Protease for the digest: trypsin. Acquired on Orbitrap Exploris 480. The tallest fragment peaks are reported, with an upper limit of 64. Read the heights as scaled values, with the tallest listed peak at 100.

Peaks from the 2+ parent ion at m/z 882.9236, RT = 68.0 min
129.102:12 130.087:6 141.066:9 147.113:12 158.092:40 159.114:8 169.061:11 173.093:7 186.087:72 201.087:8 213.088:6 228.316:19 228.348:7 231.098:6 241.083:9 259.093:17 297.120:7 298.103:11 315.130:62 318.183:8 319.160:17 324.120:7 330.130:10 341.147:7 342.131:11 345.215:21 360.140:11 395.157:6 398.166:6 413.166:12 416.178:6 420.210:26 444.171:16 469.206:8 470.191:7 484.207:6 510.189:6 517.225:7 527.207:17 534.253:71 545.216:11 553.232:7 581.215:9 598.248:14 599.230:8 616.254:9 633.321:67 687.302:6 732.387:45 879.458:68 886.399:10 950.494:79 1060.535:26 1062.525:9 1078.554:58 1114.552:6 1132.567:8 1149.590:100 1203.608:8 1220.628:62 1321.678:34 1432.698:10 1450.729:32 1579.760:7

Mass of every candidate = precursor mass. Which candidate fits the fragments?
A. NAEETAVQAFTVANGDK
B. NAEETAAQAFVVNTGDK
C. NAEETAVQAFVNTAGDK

Option: B; peptide: NAEETAAQAFVVNTGDK. Matched b and y ions by option: 12 for A, 21 for B and 12 for C.

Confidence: high
Peak annotations:
ion	m/z
y11	1149.590
y9	950.494
b2	186.087
y5	534.253
y8	879.458
y6	633.321
y12	1220.628
b3	315.130
y10	1078.554
y7	732.387
a2	158.092
y13	1321.678
y14	1450.729
y10-H2O	1060.535
y4	420.210
y3	319.160
int(EE)	259.093
b5-H2O	527.207
b4	444.171
b6-H2O	598.248
y1-H2O	129.102
y1	147.113
b3-NH3	298.103
b2-NH3	169.061
b5	545.216
int(EET)	360.140
int(EET-H2O)	342.131
int(AEE)	330.130
y14-H2O	1432.698
b9	886.399
b6	616.254
int(EE-H2O)	241.083
b6-NH3	599.230
y11-NH3	1132.567
int(AE)	201.087
int(AFV)	318.183
y12-NH3	1203.608
y5-NH3	517.225
b3-H2O	297.120
y15	1579.760
int(TA)	173.093
int(ET-H2O)	213.088
int(ET)	231.098
a4	416.178
b7	687.302
y1-NH3	130.087